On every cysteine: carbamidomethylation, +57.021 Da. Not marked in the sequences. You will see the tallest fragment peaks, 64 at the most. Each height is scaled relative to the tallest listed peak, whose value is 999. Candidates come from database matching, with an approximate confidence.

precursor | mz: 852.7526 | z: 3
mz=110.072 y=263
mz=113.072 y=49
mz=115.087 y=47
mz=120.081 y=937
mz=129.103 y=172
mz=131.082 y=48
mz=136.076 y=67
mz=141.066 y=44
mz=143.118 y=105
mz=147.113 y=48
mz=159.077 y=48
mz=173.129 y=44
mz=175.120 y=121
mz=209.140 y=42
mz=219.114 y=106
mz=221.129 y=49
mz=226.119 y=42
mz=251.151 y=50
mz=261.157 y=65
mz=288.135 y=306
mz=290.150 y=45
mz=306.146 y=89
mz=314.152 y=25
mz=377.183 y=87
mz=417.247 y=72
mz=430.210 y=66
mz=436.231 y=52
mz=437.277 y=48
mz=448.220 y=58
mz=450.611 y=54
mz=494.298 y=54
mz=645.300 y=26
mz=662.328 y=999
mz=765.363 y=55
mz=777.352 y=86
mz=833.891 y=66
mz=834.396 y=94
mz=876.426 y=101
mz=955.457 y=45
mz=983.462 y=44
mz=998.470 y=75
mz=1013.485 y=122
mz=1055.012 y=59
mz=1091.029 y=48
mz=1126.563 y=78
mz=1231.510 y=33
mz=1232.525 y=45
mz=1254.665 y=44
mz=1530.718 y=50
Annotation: 662.328 [y5], 120.081 [immonium F], 288.135 [b3-H2O], 110.072 [immonium H], 1013.485 [y8], 175.120 [y1], 219.114 [int FA], 876.426 [y7], 834.396 [y13²⁺ isotope], 306.146 [b3], 377.183 [b4], 777.352 [y6], 1126.563 [y9], 998.470 [y16²⁺], 430.210 [b5-H2O], 833.891 [y13²⁺], 1055.012 [y17²⁺], 448.220 [b5], 765.363 [y12²⁺], 436.231 [y3], 251.151 [int LH], 159.077 [b2], 131.082 [a2], 290.150 [int FAA], 1254.665 [y10], 141.066 [b2-H2O], 645.300 [y5-NH3]
Likeliest peptide: GTFAALSELHCDKLHVDPENFR (near certain, 99%)
Formula: C112H170N32O35S
Precursor mass error: +5.2 ppm
Cleavages seen: 15 of 21
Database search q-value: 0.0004
Protein: Hemoglobin subunit beta (HBB, P02062)
Residues: 83-104
Organism: Equus caballus

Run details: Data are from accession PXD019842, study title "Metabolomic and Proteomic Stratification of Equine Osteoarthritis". Species: Equus caballus. Experimental condition: material: synovial fluid; extract: native (no depletion). Proteolytic enzyme: trypsin. Acquisition instrument: Q Exactive.